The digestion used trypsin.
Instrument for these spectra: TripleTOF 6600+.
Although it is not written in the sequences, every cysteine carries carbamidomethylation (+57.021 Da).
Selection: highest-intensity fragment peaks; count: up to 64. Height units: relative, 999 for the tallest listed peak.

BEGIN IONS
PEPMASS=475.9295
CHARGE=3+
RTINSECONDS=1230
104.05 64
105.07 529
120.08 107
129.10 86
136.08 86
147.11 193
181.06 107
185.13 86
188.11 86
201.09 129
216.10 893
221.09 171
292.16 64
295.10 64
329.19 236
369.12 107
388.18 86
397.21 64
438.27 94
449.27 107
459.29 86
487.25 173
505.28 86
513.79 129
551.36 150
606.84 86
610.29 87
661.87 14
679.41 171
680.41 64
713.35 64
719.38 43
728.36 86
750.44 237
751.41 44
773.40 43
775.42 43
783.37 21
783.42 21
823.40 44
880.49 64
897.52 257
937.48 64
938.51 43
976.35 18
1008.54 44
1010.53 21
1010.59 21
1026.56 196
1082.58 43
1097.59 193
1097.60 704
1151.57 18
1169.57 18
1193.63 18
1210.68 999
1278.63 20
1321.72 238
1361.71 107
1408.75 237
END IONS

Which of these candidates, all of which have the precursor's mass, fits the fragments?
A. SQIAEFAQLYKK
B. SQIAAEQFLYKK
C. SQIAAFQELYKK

A, which is SQIAEFAQLYKK. For the b and y ions, the match counts are 14 for A, 11 for B and 11 for C.

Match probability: 99%
Peak assignments:
y10: 1210.68
b2: 216.10
y9: 1097.60
y7: 897.52
y11-NH3: 1321.72
y6: 750.44
b3: 329.19
y8: 1026.56
y1: 147.11
y5: 679.41
y4: 551.36
int. AE: 201.09
y8 2+: 513.79
imm(F): 120.08
y7 2+: 449.27
y3: 438.27
y1-H2O: 129.10
imm(Y): 136.08
int. IA: 185.13
y8-NH3 2+: 505.28
y7-NH3: 880.49
y8-H2O: 1008.54
b10: 1151.57